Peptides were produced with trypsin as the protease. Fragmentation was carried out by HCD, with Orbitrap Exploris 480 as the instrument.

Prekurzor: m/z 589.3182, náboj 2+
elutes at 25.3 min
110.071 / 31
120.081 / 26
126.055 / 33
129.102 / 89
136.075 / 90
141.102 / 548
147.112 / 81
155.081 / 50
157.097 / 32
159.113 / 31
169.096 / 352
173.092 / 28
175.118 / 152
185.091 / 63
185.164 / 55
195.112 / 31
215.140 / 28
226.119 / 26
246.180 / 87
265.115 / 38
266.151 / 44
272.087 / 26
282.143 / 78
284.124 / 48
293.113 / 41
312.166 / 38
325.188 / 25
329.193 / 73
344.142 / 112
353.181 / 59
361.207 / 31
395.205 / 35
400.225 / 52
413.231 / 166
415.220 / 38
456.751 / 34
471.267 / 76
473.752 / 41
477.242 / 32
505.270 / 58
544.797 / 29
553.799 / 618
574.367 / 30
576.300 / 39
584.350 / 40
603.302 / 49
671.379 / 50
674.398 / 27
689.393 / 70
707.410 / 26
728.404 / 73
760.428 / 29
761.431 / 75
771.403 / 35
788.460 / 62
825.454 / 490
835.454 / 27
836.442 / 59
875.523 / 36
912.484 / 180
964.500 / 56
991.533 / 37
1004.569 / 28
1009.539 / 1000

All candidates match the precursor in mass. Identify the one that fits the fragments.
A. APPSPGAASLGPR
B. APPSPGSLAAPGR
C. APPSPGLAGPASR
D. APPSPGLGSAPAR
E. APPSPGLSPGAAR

Answer: B
Matches among the b and y ions: 14 for A, 17 for B, 13 for C, 13 for D and 14 for E.

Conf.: near certain
Ion assignments:
mz,ion
1009.539,y11
553.799,y12++
141.102,a2
825.454,y9
169.096,b2
912.484,y10
413.231,y9++
175.118,y1
282.143,int PPS
471.267,y5
329.193,y3
728.404,y8
185.091,int PS
353.181,b4
505.270,y11++
400.225,y4
671.379,y7
155.081,int PG
266.151,b3
584.350,y6
312.166,y3-NH3
991.533,y11-H2O
456.751,y10++
157.097,int PS-CO
195.112,int PP
544.797,y12-H2O++
226.119,int APG
325.188,a4